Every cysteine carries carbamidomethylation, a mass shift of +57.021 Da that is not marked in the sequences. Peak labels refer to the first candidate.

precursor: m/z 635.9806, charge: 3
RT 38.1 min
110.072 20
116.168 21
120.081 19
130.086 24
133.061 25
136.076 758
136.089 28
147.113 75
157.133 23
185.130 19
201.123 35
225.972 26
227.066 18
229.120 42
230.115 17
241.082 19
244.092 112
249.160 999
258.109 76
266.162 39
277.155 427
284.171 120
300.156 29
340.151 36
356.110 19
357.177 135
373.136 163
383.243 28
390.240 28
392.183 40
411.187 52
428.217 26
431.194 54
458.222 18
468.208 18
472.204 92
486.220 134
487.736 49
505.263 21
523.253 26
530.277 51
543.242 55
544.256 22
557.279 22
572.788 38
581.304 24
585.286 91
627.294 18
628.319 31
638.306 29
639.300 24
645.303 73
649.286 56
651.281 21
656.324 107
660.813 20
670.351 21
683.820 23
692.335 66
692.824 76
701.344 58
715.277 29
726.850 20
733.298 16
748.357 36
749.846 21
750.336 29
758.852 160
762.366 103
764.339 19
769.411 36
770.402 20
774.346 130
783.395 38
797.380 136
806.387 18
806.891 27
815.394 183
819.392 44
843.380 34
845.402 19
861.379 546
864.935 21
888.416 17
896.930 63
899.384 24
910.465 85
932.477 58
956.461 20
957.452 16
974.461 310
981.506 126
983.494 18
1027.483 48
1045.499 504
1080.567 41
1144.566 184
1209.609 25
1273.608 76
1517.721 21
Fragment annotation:
  147.113 y_1 +K
  284.171 y_2 +H
  383.243 y_3 +V
  530.277 y_4 +M[Oxidation]
  645.303 y_5 +D
  774.346 y_6 +E
  861.379 y_7 +S
  431.194 y_7(2+)
  974.461 y_8 +L
  487.736 y_8(2+)
  1045.499 y_9 +A
  523.253 y_9(2+)
  1144.566 y_10 +V
  572.788 y_10(2+)
  1273.608 y_11 +E
  701.344 y_12(2+) +Q
  758.852 y_13(2+) +D
  815.394 y_14(2+) +L
  896.930 y_15(2+) +Y
  277.155 b_2 +LY
  390.240 b_3 +L
  505.263 b_4 +D
  762.366 b_6 +QE
  932.477 b_8 +VA
  130.086 y_1-17
  266.162 y_2-18
  581.304 y_5-64
  627.294 y_5-18
  797.380 y_7-64
  910.465 y_8-64
  981.506 y_9-64
  1027.483 y_9-18
  1080.567 y_10-64
  1209.609 y_11-64
  692.335 y_12-18(2+)
  692.824 y_12-17(2+)
  726.850 y_13-64(2+)
  749.846 y_13-18(2+)
  750.336 y_13-17(2+)
  783.395 y_14-64(2+)
  806.387 y_14-18(2+)
  888.416 y_15-17(2+)
  249.160 a_2
  157.133 internal AL-28
  185.130 internal AL
  201.123 internal LS
  229.120 internal LD
  230.115 internal QE-28
  244.092 internal DQ
  258.109 internal QE
  300.156 internal EVA
  357.177 internal LDQ
  373.136 internal DQE
  392.183 internal YLD
  428.217 internal QEVA
  472.204 internal DQEV
  486.220 internal LDQE
  110.072 imm H
  136.076 imm Y
  806.891 y_14-18(2+) 13C
Proposed sequence: LYLDQEVALSEDM[Oxidation]VHK (very strong, 99%)
Elemental formula: C83H132N20O29S | Calculated monoisotopic mass: 1904.9190 Da | Explained intensity: 85% | Bond coverage: 15 of 15 | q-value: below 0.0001 | Neutral mass: 1904.920 Da | Order taken from the database: none

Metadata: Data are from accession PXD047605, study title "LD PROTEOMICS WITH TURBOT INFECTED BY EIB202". This one is from Scophthalmus maximus. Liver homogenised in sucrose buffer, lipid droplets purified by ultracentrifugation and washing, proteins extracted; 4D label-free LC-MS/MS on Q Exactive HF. The sample: material: liver lipid droplets; time: 48 hours post-injection; treatment: PBS injection (control). Peptides were generated by digestion with trypsin. The spectra come from Q Exactive HF, and fragmentation was by HCD.